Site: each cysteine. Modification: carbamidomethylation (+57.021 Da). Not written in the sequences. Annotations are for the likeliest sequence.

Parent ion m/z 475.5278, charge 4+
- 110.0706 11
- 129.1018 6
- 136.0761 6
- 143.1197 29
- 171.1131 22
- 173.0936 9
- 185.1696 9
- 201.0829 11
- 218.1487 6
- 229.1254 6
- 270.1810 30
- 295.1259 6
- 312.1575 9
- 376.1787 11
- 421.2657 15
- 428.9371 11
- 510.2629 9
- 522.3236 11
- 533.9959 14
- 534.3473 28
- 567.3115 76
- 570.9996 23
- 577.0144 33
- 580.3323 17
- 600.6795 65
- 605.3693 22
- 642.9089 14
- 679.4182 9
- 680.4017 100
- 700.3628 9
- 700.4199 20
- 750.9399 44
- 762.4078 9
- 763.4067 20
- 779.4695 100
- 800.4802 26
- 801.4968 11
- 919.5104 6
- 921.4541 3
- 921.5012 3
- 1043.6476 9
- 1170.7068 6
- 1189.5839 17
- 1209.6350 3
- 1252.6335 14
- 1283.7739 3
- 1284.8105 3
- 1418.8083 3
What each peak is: y2 (218.15), y7 (801.50), y9(2+) (522.32), y11 (1284.81), y11(2+) (642.91), y11(3+) (428.94), y12(2+) (700.42), y13(2+) (750.94), y14(2+) (800.48), y14(3+) (534.00), y15(3+) (577.01), y16(3+) (600.68), b2 (171.11), y1-H2O (129.10), a2 (143.12)
Rank 1: VAEVTDIKNKLQTQLAK
Conf.: 99%
Precursor mass error: -0.8 ppm
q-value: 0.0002
Neutral mass: 1898.082 Da
Residues the ladder does not order: I7-K8, N9-K10, L11-L15, A16-K17

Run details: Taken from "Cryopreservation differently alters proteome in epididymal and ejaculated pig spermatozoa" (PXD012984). Sample organism: Sus scrofa domesticus. Conditions of this sample: material: spermatozoa. Proteins were digested with trypsin. Spectrometer: TripleTOF 5600.